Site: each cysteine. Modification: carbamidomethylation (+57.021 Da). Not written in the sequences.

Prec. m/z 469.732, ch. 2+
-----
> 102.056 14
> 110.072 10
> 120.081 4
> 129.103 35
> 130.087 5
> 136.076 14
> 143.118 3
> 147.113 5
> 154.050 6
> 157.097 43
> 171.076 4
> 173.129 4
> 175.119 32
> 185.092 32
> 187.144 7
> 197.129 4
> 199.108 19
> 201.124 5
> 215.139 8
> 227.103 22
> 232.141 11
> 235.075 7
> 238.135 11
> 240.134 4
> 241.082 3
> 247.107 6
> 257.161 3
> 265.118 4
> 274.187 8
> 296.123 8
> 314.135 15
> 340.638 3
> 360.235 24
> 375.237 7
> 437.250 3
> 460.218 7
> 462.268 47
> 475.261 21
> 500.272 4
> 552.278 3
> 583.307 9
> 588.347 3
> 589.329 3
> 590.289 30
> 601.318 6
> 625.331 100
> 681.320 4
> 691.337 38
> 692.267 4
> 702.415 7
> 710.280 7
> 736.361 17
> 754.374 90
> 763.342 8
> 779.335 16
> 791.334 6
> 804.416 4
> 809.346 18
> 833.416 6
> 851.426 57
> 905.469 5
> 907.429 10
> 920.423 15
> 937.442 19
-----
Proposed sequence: SPEYSTVR
Posterior probability: 99%
Molecular formula: C40H63N11O15 | Calculated monoisotopic mass: 937.4505 Da | Backbone bonds with an ion: 7 of 7 | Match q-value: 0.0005 | Protein match: 60S ribosomal protein L6, putative (Tb10.26.0560, Q389K1) | Species: Trypanosoma brucei | Observed mass: 937.449 Da | Order taken from the database: none
Labelled peaks:
  175.119 y1
  274.187 y2
  375.237 y3
  462.268 y4
  625.331 y5
  754.374 y6
  851.426 y7
  185.092 b2
  314.135 b3
  257.161 y2-NH3
  736.361 y6-H2O
  833.416 y7-H2O
  296.123 b3-H2O
  157.097 a2
  173.129 internal TV-CO
  199.108 internal PE-CO
  201.124 internal TV
  227.103 internal PE
  102.056 Imm-E
  136.076 Imm-Y

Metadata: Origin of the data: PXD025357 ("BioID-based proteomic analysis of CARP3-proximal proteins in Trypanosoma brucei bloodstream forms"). Sample from Trypanosoma brucei. Cleaved with trypsin. Mass spectrometer used: Q Exactive. Fragments with a clear isotope pattern were recalculated as singly charged ions.